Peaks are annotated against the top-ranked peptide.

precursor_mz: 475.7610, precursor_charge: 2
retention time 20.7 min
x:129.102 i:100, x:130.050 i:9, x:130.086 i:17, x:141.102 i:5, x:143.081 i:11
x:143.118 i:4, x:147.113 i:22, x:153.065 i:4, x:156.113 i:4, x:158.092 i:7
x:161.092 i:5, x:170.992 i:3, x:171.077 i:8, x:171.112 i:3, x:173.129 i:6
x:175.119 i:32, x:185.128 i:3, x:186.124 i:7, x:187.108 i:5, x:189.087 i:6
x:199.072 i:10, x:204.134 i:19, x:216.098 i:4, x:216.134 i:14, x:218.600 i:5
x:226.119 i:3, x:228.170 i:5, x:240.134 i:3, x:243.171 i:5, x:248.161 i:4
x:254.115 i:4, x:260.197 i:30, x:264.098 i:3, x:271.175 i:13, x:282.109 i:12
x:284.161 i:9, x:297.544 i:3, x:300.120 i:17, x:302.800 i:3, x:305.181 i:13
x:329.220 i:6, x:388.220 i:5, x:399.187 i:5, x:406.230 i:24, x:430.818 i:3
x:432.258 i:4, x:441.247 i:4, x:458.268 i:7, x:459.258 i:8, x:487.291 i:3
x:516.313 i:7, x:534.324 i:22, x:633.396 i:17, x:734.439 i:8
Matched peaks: y1 +K = 147.113; y2 +G = 204.134; y3 +T = 305.181; y4 +T = 406.230; y5 +K = 534.324; y6 +V = 633.396; y7 +T = 734.439; b1 +[Acetyl]-S = 130.050; y1-18 = 129.102; y1-17 = 130.086; y2-18 = 186.124; y2-17 = 187.108; y4-18 = 388.220; y5-18 = 516.313; b2-18 = 199.072; b3-18 = 300.120; b4-18 = 399.187; a2 = 189.087; int. TVK = 329.220
Candidate: [Acetyl]-SSTVKTTGK
Estimated confidence: confident
Other possibilities: n/a
Molecular formula: C39H71N11O16 | Precursor mass error: -0.6 ppm | Intensity explained: 57% | Residues the ladder does not order: none

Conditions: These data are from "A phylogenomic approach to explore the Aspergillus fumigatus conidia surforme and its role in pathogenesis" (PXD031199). The digesting enzyme was trypsin. The instrument was Q Exactive HF.